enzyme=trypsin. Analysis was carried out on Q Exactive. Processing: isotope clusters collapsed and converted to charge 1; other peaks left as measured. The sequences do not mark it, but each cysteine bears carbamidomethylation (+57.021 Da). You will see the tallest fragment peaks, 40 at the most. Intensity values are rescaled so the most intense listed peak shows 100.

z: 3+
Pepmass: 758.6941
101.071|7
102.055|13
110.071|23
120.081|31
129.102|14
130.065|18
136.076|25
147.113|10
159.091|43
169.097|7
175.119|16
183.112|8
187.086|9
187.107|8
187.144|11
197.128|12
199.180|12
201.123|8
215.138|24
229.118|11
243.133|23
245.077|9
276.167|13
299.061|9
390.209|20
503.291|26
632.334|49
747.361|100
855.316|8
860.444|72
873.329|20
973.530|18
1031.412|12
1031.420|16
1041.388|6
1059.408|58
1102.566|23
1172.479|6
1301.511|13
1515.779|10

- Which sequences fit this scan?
  EEYHADAGWIEIIDELNTR
Confidence: near certain, 99%

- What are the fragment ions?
  747.361: y(6), 860.444: y(7), 1059.408: b(9), 632.334: y(5), 159.091: immonium W, 503.291: y(4), 136.076: immonium Y, 215.138: IE-CO internal, 1102.566: y(9), 243.133: IE internal, 110.071: immonium H, 390.209: y(3), 873.329: b(8), 973.530: y(8), 175.119: y(1), 1031.420: a(9), 276.167: y(2), 102.055: a(1), 229.118: ID internal, 245.077: DE internal, 201.123: ID-CO internal, 855.316: b(8)-H2O, 1041.388: b(9)-H2O, 1172.479: b(10)

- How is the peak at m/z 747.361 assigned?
  The identity of the m/z 747.361 peak is y(6): the last 6 residues (DELNTR), charge 1+.

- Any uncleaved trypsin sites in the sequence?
  None present.